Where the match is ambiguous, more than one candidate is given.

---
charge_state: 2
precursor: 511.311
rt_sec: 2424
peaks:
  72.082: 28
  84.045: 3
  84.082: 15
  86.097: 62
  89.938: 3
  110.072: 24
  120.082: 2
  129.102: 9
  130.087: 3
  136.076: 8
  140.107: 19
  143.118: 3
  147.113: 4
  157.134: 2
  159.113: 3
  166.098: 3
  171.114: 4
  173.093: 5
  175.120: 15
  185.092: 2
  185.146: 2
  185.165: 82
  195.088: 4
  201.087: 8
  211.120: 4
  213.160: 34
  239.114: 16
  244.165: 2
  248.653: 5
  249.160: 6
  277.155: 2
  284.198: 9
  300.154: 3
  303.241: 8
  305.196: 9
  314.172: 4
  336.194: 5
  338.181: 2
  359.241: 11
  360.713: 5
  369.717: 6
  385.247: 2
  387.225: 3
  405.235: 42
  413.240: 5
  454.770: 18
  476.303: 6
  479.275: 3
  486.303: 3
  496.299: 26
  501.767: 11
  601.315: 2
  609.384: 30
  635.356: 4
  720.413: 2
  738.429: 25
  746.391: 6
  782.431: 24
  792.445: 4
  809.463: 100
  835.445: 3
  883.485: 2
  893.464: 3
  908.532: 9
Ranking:
  LVAELHK(+56.03)R	good
PTMs: propionylation on K7 | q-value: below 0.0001 | Protein match: Dimethyladenosine transferase (DIMT1, Q9UNQ2) | Position in protein: 90-97 | Precursor neutral mass: 1020.607 Da | Stretches of unproven order: none
Identified fragments:
72.08  imm(V)
84.05  imm(E-H2O)
86.10  imm(L/I)
110.07  imm(H)
143.12  int. VA-CO
171.11  int. VA
173.09  int. AE-CO
175.12  y1
185.17  a2
201.09  int. AE
213.16  b2
284.20  b3
300.15  int. VAE
305.20  y4²⁺
314.17  int. AEL
359.24  y2
360.71  y5-H2O²⁺
369.72  y5²⁺
385.25  a4
405.24  y6²⁺
413.24  b4
454.77  y7²⁺
479.28  y3-NH3
496.30  y3
609.38  y4
720.41  y5-H2O
738.43  y5
792.45  y6-NH3
809.46  y6
908.53  y7

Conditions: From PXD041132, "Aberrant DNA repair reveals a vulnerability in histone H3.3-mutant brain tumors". Taxonomy: Homo sapiens. Digestion: trypsin. The mass spectrometer used was Q Exactive HF, with HCD as the fragmentation method.